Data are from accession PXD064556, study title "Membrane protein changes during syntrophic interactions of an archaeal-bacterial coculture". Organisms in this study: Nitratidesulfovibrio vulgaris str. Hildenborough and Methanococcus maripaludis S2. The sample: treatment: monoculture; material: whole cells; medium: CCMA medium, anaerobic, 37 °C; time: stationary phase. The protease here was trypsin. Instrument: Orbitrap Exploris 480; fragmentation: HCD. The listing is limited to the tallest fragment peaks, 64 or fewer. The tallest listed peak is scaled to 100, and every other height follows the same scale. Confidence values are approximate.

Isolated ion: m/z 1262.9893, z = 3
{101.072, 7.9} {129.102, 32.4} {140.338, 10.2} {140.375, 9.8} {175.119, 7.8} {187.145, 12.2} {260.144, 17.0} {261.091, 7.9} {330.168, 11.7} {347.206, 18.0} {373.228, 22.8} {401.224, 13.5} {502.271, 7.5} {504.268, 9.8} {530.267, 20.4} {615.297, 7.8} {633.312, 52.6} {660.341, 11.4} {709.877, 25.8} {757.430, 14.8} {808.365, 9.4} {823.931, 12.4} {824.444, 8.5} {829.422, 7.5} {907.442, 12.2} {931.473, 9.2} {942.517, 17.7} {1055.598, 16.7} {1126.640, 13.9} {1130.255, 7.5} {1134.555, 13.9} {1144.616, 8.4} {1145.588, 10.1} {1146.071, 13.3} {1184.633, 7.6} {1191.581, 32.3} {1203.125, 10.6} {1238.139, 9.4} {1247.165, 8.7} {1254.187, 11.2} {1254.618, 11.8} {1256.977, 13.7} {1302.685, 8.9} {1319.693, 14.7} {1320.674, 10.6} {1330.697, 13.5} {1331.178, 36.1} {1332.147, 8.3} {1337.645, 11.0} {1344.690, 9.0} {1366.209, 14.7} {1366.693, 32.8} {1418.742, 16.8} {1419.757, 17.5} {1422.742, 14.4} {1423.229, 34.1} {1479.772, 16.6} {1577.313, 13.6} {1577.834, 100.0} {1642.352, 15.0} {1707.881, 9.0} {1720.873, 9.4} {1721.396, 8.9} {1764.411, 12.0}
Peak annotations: immonium Q (101.072), y1+ (175.119), b2+ (260.144), ME internal (261.091), y3+ (347.206), b3+ (373.228), KLME internal (502.271), b4+ (504.268), y10-H2O++ (530.267), b5-H2O+ (615.297), b5+ (633.312), y13++ (660.341), y14++ (709.877), y7+ (808.365), y16++ (823.931), b7+ (829.422), y8+ (907.442), b8+ (942.517), b9+ (1055.598), b10+ (1126.640), y11+ (1134.555), y22++ (1146.071), y12+ (1191.581), y24++ (1238.139), parent-H2O+++ (1256.977), y13+ (1319.693), y26++ (1331.178), y27++ (1366.693), y14+ (1418.742), y14+ M+1 (1419.757), y28++ (1423.229), y29++ (1479.772), y31++ (1577.834), y32++ (1642.352), y33++ (1707.881), b33++ (1720.873), y34++ (1764.411)
Candidate: MKLMEPVILAGEALSN[Deamidated]IDVDIDVKGGGIVSQMDATR (55%)
Neutral mass: 3785.946 Da